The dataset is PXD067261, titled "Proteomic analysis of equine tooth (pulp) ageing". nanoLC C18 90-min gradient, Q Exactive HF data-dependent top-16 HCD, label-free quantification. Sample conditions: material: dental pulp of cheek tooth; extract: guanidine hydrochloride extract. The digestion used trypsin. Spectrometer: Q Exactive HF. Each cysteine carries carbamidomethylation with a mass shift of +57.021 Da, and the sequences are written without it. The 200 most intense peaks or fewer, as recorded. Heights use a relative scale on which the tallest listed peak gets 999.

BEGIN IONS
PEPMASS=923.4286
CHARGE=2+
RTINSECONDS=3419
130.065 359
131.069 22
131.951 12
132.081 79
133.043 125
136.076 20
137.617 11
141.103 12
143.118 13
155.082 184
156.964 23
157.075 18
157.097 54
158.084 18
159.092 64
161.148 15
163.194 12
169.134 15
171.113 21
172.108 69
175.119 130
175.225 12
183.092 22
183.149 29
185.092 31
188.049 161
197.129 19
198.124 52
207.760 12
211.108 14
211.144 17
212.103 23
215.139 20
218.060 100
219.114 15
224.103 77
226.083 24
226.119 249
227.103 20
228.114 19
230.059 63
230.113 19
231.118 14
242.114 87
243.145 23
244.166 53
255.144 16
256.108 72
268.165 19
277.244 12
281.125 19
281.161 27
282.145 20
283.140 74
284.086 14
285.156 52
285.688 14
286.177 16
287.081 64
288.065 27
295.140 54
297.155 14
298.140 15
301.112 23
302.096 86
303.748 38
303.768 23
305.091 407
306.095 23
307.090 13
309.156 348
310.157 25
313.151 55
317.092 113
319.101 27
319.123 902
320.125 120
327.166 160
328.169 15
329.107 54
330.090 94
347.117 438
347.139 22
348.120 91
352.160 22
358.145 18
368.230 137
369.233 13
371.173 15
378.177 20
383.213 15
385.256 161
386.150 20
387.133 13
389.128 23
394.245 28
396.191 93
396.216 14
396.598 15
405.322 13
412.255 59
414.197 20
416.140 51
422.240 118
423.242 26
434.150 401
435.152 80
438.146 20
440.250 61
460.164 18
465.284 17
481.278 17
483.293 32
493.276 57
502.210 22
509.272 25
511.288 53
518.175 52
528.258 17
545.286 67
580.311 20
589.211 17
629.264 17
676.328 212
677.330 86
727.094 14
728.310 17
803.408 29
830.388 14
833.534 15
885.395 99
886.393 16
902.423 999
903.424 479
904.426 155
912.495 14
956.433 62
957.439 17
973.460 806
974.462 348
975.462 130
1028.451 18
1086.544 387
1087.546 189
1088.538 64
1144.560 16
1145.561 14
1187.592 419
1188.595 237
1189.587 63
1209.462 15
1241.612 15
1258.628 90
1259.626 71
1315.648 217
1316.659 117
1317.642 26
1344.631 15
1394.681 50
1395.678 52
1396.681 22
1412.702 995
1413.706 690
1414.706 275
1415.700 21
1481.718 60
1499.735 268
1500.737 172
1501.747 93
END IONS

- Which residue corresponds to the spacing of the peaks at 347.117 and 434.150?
  A residue mass of 87.032, that of serine (S), matches the observed gap of 87.033.

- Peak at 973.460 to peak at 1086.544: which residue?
  With a residue mass of 113.084, leucine or isoleucine (L/I) matches the gap of 113.084.

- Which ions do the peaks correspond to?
  175.119 y1, 385.256 y3, 545.286 y4, 676.328 y5, 902.423 y7, 973.460 y8, 1086.544 y9, 1187.592 y10, 1258.628 y11, 1315.648 y12, 1412.702 y13, 1499.735 y14, 347.117 b2, 434.150 b3, 368.230 y3-NH3, 528.258 y4-NH3, 885.395 y7-NH3, 956.433 y8-NH3, 1241.612 y11-NH3, 1394.681 y13-H2O, 1395.678 y13-NH3, 1481.718 y14-H2O, 329.107 b2-H2O, 416.140 b3-H2O, 133.043 a1, 319.123 a2, 155.082 internal PG, 157.097 internal SP-CO, 183.149 internal PI-CO, 185.092 internal SP, 197.129 internal TI-H2O, 211.144 internal PI, 212.103 internal GAT-H2O, 215.139 internal TI, 224.103 internal SPG-H2O, 226.119 internal PGA, 227.103 internal PE, 230.113 internal GAT, 242.114 internal SPG, 268.165 internal ATI-H2O, 286.177 internal ATI, 298.140 internal APE, 313.151 internal SPGA, 327.166 internal PGAT, 358.145 internal PEM, 371.173 internal WSP, 389.128 internal MCP, 440.250 internal PGATI, 511.288 internal PGATIA, 518.175 internal PEMC, 728.310 internal PEMCPI, 159.092 W immonium, 320.125 a2 13C, 328.169 internal PGAT 13C, 348.120 b2 13C, 369.233 y3-NH3 13C, 435.152 b3 13C, 677.330 y5 13C, 886.393 y7-NH3 13C, 903.424 y7 13C, 904.426 y7 13C2, 957.439 y8-NH3 13C, 974.462 y8 13C, 975.462 y8 13C2, 1087.546 y9 13C, 1188.595 y10 13C, 1259.626 y11 13C, 1316.659 y12 13C, 1396.681 y13-NH3 13C, 1413.706 y13 13C, 1414.706 y13 13C2, 1415.700 y13 13C3, 1500.737 y14 13C, 1501.747 y14 13C2

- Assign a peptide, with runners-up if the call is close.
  {"CWSPGATIAPEMCPIR": "99%"}

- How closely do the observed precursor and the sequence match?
  The error is +3.0 ppm, given a calculated m/z of 923.4259.

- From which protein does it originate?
  Fibrillin-1 (FBN1, F7CKI7), residues 365 to 380.